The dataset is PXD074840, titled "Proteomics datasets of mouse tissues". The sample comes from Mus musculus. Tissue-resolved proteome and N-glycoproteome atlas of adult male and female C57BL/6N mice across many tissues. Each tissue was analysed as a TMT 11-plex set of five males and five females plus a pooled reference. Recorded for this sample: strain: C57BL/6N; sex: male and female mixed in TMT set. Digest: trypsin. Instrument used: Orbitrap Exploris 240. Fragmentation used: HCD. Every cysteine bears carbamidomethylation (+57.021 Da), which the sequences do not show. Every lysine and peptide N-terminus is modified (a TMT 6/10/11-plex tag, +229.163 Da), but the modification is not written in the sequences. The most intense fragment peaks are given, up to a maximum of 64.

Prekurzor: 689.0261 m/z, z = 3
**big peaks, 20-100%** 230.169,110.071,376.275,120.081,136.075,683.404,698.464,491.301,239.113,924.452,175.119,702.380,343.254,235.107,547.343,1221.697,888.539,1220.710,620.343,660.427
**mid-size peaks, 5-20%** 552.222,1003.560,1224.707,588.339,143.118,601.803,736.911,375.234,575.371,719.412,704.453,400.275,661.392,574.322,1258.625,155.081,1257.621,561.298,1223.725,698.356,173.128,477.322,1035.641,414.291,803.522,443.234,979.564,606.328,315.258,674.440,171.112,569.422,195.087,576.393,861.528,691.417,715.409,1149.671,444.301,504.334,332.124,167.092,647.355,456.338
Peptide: ALCQITDSTMLQAVER (confidence 0.90)
Theoretical neutral mass: 2064.0547 Da; Precursor mass error: +0.9 ppm; Intensity explained: 14%; Bonds covered: 5 of 15; Organism: Mus musculus; Stretches of unproven order: A1-L2, I5-M10, L11-E15
Ions assigned: y1 = 175.119, cleaved tag = 230.169, b2 = 414.291, b3 = 574.322, b4 = 702.380, y6 = 715.409
Looks chimeric with: GLFIIDDK, 2+, precursor 689.92. Ions: y1 = 376.275, b2 = 400.275, y2 = 491.301, b3 = 547.343, y3 = 606.328, b4 = 660.427, y4 = 719.412, b6 = 888.539, y6 = 979.564, b7 = 1003.560